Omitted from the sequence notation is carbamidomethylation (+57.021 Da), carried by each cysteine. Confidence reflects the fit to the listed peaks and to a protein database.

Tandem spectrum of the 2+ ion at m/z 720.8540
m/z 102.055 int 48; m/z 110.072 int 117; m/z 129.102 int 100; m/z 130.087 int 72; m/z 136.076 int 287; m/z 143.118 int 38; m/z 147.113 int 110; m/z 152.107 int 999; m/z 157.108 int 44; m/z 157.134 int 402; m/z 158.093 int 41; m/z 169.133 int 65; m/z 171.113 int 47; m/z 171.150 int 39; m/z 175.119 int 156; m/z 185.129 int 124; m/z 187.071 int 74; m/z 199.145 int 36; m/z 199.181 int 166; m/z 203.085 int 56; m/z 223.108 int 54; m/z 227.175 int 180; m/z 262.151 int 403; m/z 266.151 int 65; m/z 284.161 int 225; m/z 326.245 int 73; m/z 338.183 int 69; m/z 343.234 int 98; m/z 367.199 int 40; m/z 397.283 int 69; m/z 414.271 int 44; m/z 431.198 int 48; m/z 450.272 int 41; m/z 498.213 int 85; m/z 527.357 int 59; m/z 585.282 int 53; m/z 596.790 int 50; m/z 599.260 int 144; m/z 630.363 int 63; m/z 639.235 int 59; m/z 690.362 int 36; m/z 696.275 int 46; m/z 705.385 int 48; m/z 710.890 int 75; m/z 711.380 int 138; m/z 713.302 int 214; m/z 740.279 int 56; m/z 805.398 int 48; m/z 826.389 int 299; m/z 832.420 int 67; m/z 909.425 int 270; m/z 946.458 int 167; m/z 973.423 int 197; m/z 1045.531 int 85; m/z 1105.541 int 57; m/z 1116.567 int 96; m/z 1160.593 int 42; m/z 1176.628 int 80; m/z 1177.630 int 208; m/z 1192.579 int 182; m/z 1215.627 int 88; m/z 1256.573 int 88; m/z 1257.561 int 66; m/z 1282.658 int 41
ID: AISK[+68.0262]M[+15.9949]LNTCYR, probability 99%
Mods: crotonylation on K4 and oxidation on M5 | Chemical formula: C61H101N17O19S2 | Calculated mass: 1439.6901 Da | Cleavages seen: 9 of 10 | Species: Escherichia coli | Precursor neutral mass: 1439.693 Da | Order not fixed by the main ion series: A1-I2
Assigned peaks: a(2) 157.134, y(6) 826.389, imm(Y) 136.076, y(7)-64 909.425, y(5) 713.302, y(7) 973.423, y(9)-64 1192.579, y(1) 175.119, y(4) 599.260, b(6)-17 711.380, b(2) 185.129, y(9) 1256.573, y(3) 498.213, y(2) 338.183, y(8)-64 1105.541, y(8)(2+) 585.282, int SK[+68.0262]M[+15.9949] 431.198, y(5)-17 696.275, y(1)-18 157.108, b(4)-18 450.272, y(1)-17 158.093

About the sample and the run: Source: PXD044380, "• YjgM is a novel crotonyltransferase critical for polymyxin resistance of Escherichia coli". The analysed material came from Escherichia coli. Experimental condition: material: whole-cell protein; genotype: wild type; extract: crotonyl-lysine peptide enrichment. The digestion used trypsin. Peptides were fragmented with HCD and the spectra were recorded on Q Exactive.